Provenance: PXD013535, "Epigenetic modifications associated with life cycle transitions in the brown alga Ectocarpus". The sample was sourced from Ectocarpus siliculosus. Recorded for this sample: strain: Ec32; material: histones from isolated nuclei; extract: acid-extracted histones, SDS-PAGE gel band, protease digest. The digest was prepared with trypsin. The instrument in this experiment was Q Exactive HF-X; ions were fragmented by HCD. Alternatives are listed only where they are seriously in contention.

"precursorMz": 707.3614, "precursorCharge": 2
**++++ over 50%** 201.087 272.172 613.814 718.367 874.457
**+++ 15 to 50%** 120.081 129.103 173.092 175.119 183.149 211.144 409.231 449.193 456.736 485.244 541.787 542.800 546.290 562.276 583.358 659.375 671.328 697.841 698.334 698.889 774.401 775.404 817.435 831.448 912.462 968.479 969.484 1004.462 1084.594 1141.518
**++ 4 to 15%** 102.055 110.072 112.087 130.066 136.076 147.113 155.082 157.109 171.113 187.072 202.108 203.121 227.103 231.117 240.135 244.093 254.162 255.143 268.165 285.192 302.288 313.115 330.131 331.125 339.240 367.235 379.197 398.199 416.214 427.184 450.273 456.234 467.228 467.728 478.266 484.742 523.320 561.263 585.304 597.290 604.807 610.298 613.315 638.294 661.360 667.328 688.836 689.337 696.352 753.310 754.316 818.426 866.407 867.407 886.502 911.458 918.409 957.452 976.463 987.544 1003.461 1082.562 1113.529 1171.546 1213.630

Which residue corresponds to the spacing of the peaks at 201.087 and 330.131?
It works out to 129.044, which fits glutamate (E) (residue mass 129.043).

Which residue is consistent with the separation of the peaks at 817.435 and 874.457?
The spacing comes out at 57.022. That corresponds to glycine (G), residue mass 57.021.

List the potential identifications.
AEEPLGVGVIGC(+57.02)GR, probability 99%

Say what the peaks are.
imm. E 102.055, imm. R-NH3 112.087, y1-H2O+ 157.109, a2+ 173.092, y1+ 175.119, b2+ 201.087, internal PLG 268.165, b3+ 330.131, internal PLGV 367.235, b4+ 427.184, y4+ 449.193, y11++ 542.800, y5+ 562.276, b6+ 597.290, b7+ 696.352, y7+ 718.367, y8+ 817.435, y9+ 874.457, y10+ 987.544, y11+ 1084.594, y12+ 1213.630

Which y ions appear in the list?
y1, y4, y5, y7, y8, y9, y10, y11 and y12.

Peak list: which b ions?
b2, b3, b4, b6 and b7.